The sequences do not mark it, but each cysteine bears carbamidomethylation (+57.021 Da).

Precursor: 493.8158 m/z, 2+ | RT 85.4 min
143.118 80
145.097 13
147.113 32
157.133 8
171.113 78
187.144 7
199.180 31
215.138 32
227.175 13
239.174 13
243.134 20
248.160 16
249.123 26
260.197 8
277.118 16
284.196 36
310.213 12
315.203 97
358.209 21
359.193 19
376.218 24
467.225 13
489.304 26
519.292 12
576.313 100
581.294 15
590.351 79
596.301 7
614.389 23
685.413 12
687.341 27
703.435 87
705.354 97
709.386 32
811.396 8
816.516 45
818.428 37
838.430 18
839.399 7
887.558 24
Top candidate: VAILTIQTK - 0.99
Precursor mass error: -0.1 ppm
Explained intensity: 51%
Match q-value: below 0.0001
Protein match: Probable potassium transport system protein Kup (kup, Q6MLL0)
Taxon: Bdellovibrio bacteriovorus
Measured neutral mass: 985.617 Da
Peak annotations:
147.113 y1
248.160 y2
376.218 y3
489.304 y4
590.351 y5
703.435 y6
816.516 y7
887.558 y8
171.113 b2
284.196 b3
358.209 y3-H2O
359.193 y3-NH3
143.118 a2
187.144 internal-LT-CO
199.180 internal-IL-CO
215.138 internal-LT
227.175 internal-IL
Apparently also in the isolation window: GLIEGGFPAK/2 at m/z 494.78, with y3 315.203, y5 519.292, y6 576.313, y7 705.354

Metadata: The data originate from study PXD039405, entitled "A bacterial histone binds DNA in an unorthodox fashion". Enzyme: trypsin. MS2 fragmentation method: HCD.